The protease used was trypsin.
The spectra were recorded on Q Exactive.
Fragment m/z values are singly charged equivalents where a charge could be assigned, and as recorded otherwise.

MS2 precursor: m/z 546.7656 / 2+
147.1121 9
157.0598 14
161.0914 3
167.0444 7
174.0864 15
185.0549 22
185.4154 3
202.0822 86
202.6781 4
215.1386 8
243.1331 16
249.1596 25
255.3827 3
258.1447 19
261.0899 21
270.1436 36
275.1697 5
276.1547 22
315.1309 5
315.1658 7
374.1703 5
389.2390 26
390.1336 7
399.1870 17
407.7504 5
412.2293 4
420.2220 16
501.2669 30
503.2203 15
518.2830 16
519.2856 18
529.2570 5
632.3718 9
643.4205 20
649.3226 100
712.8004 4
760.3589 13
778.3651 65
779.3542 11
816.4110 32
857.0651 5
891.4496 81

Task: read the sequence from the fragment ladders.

A precursor at m/z 546.7656 with charge 2+ means a neutral mass of 1091.517 Da.

y-ion ladder, read starting at the C-terminus, from H2O plus a proton (19.018):
y1 147.1121: +128.0943 = K
y2 276.1547: +129.0426 = E
y3 389.2390: +113.0843 = L/I
y4 518.2830: +129.0440 = E
y5 649.3226: +131.0396 = M
y6 778.3651: +129.0425 = E
y7 891.4496: +113.0845 = L/I
Intact peptide (MH+) less the final y ion: 201.07 = a gap that may be N + S (this step gives no order)

The b ladder begins at 1.007 (a proton) and is read from the N-terminus:
b2 202.0822: +201.0749 = a gap that may be N + S (this step gives no order)
b3 315.1658: +113.0836 = L/I

From these steps alone: {201.0749}LEMELEK. Any L could be I.

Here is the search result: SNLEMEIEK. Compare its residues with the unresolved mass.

201.0749 = SN (calculated 201.075)
Peptide mass: 1091.517 Da (calculated).

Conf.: 0.99
Annotation: y1 = 147.1121 | a2 = 174.0864 | b2-NH3 = 185.0549 | b2 = 202.0822 | int LE-CO = 215.1386 | int LE = 243.1331 | y2-H2O = 258.1447 | int EM = 261.0899 | y2 = 276.1547 | b3 = 315.1658 | y3 = 389.2390 | int EME = 390.1336 | int LEME = 503.2203 | y4 = 518.2830 | y5 = 649.3226 | y6-H2O = 760.3589 | y6 = 778.3651 | y7 = 891.4496